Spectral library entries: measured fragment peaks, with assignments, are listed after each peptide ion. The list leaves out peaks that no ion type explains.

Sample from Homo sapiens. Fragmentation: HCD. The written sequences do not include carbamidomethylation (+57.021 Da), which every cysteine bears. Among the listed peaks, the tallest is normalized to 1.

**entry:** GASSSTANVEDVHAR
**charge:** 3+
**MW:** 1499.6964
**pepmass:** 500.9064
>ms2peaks
129.066 : 0.36 "b2"
145.097 : 0.04 "internal TA-CO"
147.076 : 0.11 "internal SS-CO"
157.061 : 0.10 "internal SS-H2O"
171.076 : 0.16 "internal ST-H2O"
173.093 : 0.05 "internal TA"
175.071 : 0.11 "internal SS"
175.119 : 0.11 "y1"
186.087 : 0.09 "internal AN"
186.123 : 0.08 "internal NV-CO"
189.087 : 0.05 "internal ST"
192.111 : 0.06 "y3 2+"
198.087 : 0.08 "b3-H2O"
214.119 : 0.05 "internal NV"
216.098 : 0.11 "b3"
241.645 : 0.11 "y4 2+"
246.156 : 0.18 "y2"
285.118 : 0.09 "b4-H2O"
287.135 : 0.06 "internal TAN"
354.675 : 0.05 "y6-H2O 2+"
363.679 : 0.05 "y6 2+"
383.214 : 0.28 "y3"
413.214 : 0.09 "y7 2+"
470.236 : 0.18 "y8 2+"
482.283 : 0.32 "y4"
497.243 : 0.04 "y9-NH3 2+"
505.754 : 0.23 "y9 2+"
547.275 : 0.06 "y10-H2O 2+"
556.277 : 0.18 "y10 2+"
590.790 : 0.05 "y11-H2O 2+"
591.281 : 0.06 "y11-NH3 2+"
597.310 : 0.57 "y5"
599.794 : 0.19 "y11 2+"
643.313 : 0.08 "y12 2+"
658.283 : 0.05 "b8-H2O"
686.825 : 0.07 "y13 2+"
708.340 : 0.09 "y6-H2O"
726.352 : 1.00 "y6"
825.419 : 0.39 "y7"
922.437 : 0.07 "y8-NH3"
939.464 : 0.51 "y8"
1010.499 : 0.21 "y9"
1111.543 : 0.06 "y10"
Probability correct: 99%